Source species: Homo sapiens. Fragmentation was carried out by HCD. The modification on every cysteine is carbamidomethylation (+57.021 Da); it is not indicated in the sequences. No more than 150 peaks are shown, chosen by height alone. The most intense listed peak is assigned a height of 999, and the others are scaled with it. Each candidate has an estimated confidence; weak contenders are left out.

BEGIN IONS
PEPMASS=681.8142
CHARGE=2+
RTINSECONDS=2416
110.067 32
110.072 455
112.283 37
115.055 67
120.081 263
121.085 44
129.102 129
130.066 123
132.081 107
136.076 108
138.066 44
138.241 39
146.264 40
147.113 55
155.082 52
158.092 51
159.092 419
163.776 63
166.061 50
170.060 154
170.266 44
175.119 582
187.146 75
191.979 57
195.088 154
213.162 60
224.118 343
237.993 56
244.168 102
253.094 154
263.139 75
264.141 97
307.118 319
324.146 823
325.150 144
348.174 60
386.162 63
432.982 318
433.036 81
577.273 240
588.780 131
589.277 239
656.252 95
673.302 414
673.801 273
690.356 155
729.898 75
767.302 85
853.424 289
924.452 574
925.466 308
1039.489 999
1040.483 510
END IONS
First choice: WHDAYLTWDR
How sure: 0.99
Mods: none | Calculated monoisotopic mass: 1361.6153 Da | Mass error: -1.1 ppm | Cleavages seen: 7 of 9 | Protein match: Neuronal acetylcholine receptor subunit alpha-9 (CHRNA9, Q9UGM1) | Residues: 87-96 | Species: Homo sapiens | Residues whose order the peaks leave open: T7-D9
Labelled peaks:
ion	m/z
immonium H	110.072
immonium Y	136.076
y1-NH3	158.092
immonium W	159.092
y1	175.119
int. HD	253.094
b2	324.146
b2 isotope	325.150
y4	577.273
y9++	588.780
parent-NH3++	673.302
parent-NH3++ isotope	673.801
y5	690.356
y6	853.424
y7	924.452
y8	1039.489